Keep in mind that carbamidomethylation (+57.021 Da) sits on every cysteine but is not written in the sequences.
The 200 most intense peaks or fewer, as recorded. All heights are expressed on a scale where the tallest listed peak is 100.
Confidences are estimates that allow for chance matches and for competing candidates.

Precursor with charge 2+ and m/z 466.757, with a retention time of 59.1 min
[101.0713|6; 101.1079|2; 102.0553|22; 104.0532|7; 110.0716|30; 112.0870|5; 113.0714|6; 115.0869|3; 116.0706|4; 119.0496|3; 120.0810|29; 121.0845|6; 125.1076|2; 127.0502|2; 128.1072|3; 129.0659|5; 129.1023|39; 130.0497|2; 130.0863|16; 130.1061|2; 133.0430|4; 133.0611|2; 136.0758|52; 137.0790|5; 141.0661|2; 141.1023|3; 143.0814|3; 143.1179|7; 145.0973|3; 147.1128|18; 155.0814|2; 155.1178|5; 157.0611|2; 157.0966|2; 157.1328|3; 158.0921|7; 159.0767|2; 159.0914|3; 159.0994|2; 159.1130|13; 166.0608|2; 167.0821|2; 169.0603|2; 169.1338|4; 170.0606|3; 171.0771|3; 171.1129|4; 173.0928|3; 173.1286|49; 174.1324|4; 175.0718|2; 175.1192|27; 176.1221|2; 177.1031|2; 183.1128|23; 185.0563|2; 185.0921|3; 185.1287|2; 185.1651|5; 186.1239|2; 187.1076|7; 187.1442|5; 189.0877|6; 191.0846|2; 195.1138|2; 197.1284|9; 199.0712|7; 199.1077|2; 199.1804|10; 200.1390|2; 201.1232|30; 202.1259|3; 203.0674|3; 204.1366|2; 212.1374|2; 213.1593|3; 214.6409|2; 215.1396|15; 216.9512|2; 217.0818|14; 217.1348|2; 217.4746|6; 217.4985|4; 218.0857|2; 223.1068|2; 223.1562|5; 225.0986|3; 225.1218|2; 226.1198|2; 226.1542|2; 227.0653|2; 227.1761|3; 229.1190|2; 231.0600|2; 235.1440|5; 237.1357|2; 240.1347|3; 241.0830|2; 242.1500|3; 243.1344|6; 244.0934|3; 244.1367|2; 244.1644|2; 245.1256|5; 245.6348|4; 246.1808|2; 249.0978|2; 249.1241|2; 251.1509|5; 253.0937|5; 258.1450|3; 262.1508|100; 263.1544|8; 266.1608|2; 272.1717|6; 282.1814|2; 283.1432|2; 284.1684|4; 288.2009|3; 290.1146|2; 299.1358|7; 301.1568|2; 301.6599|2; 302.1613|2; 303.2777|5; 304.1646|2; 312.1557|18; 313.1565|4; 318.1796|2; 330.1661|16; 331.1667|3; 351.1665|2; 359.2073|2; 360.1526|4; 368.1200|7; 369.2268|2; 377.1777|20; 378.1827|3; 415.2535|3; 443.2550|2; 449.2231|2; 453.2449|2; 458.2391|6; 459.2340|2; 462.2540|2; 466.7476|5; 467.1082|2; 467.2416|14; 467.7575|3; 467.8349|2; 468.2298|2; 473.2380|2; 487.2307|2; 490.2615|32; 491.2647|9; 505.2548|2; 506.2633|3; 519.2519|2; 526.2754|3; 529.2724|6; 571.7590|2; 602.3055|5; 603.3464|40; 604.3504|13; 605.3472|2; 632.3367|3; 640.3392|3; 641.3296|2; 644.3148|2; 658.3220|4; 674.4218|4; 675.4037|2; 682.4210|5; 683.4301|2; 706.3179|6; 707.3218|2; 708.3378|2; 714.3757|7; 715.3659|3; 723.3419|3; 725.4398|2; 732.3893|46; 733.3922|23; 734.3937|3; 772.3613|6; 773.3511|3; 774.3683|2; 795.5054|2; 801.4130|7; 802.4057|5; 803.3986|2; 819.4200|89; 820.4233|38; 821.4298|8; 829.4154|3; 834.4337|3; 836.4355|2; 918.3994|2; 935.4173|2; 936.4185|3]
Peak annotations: 102.06 [imm(E)] | 112.09 [imm(R-NH3)] | 158.09 [y1-NH3] | 173.13 [a2] | 174.13 [a2 iso1] | 175.07 [int. DS-CO] | 175.12 [y1] | 176.12 [y1 iso1] | 183.11 [b2-H2O] | 185.06 [int. DS-H2O] | 189.09 [int. SE-CO] | 199.07 [int. SE-H2O] | 199.18 [int. II-CO] | 201.12 [b2] | 202.13 [b2 iso1] | 203.07 [int. DS] | 215.14 [int. EI-CO] | 217.08 [int. SE] | 225.12 [int. EI-H2O] | 227.18 [int. II] | 229.12 [int. ID] | 243.13 [int. EI] | 245.13 [y2-NH3] | 245.63 [y4^2+] | 262.15 [y2] | 263.15 [y2 iso1] | 312.16 [b3-H2O] | 313.16 [b3-H2O iso1] | 330.17 [b3] | 331.17 [b3 iso1] | 360.15 [y3-NH3] | 377.18 [y3] | 378.18 [y3 iso1] | 415.25 [a4] | 443.26 [b4] | 458.24 [precursor-NH3^2+] | 473.24 [y4-NH3] | 490.26 [y4] | 491.26 [y4 iso1] | 603.35 [y5] | 604.35 [y5 iso1] | 714.38 [y6-H2O] | 715.37 [y6-NH3] | 732.39 [y6] | 733.39 [y6 iso1] | 734.39 [y6 iso2] | 801.41 [y7-H2O] | 819.42 [y7] | 820.42 [y7 iso1] | 821.43 [y7 iso2]
Potential peptides:
  ISEIIDSR: 99%
Formula: C39H69N11O15 | Theoretical neutral mass: 931.4975 Da | Bonds covered: 7 of 7 | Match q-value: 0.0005

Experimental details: This one is from Homo sapiens. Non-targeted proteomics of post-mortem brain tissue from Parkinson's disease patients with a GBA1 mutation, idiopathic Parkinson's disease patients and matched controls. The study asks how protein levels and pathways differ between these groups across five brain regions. The sample: material: brain tissue; clinical group: idiopathic Parkinson's disease. Cleaved with trypsin. Fragmentation by HCD; spectra measured on Q Exactive HF.